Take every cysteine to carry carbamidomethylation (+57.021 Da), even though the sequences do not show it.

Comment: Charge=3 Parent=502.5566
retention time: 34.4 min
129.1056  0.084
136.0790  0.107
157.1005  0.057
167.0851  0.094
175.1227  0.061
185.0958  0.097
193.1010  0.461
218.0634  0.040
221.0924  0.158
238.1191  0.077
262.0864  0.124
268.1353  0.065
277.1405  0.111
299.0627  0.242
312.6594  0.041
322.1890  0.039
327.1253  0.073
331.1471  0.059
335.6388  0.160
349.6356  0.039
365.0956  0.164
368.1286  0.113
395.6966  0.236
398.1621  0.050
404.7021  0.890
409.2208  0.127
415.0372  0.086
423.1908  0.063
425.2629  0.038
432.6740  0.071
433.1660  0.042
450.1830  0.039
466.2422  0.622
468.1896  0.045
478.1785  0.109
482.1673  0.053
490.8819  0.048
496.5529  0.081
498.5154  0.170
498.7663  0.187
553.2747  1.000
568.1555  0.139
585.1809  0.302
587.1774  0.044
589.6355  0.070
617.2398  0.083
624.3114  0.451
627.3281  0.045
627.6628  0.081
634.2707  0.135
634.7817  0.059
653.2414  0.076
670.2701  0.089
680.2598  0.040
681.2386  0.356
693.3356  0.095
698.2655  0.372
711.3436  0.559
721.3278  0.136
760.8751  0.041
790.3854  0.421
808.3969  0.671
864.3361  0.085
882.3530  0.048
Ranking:
1) YM(+15.99)NCLPSASGSFR - almost certain
Modified residues: oxidation on M2
Molecular formula: C63H96N18O21S2
Calculated mass: 1504.6439 Da
Precursor mass error: +2.7 ppm
Share of listed intensity explained: 66%
Backbone bonds with an ion: 8 of 12
Stretches of unproven order: Y1-C4, F12-R13
Peak identities:
262.0864: M(+15.99)N internal
268.1353: y5-H2O^2
277.1405: y5^2
312.6594: y6^2
322.1890: y2
395.6966: y8-H2O^2
404.7021: y8^2
409.2208: y3
466.2422: y4
496.5529: p-H2O^3
553.2747: y5
568.1555: b4-NH3
585.1809: b4
624.3114: y6
634.2707: b5-CH4SO
670.2701: a5
680.2598: b5-H2O
681.2386: b5-NH3
693.3356: y7-H2O
698.2655: b5
711.3436: y7
790.3854: y8-H2O
808.3969: y8
864.3361: b7-H2O
882.3530: b7

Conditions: Organism of origin: Homo sapiens. Fragmentation by HCD.